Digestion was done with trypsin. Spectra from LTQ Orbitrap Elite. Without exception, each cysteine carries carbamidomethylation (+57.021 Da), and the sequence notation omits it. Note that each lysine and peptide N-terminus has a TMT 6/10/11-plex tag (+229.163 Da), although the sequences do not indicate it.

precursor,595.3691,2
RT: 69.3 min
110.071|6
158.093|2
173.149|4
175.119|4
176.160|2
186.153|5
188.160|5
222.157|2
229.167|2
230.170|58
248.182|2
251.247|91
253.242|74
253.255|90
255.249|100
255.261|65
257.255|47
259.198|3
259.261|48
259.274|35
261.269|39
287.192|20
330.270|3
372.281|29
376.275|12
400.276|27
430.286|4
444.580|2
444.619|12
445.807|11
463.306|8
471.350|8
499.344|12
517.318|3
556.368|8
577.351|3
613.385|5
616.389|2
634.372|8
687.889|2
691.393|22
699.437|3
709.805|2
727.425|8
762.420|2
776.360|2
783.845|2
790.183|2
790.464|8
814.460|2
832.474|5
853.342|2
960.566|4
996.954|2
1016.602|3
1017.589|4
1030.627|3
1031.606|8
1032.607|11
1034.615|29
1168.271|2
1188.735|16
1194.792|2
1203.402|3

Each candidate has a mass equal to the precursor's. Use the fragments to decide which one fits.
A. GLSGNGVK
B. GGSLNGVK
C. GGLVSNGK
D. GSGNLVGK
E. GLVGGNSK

GLVGGNSK, candidate E. b and y ions matched: 5 for A, 3 for B, 5 for C, 3 for D and 13 for E.

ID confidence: near certain, 99%
Peak identities:
ion	m/z
intact tag	230.170
a1	259.198
b1	287.192
a2	372.281
y1	376.275
b2	400.276
y2	463.306
a3	471.350
b3	499.344
b4	556.368
y3	577.351
b5	613.385
y4	634.372
y5	691.393
a6	699.437
b6	727.425
y6	790.464
b7	814.460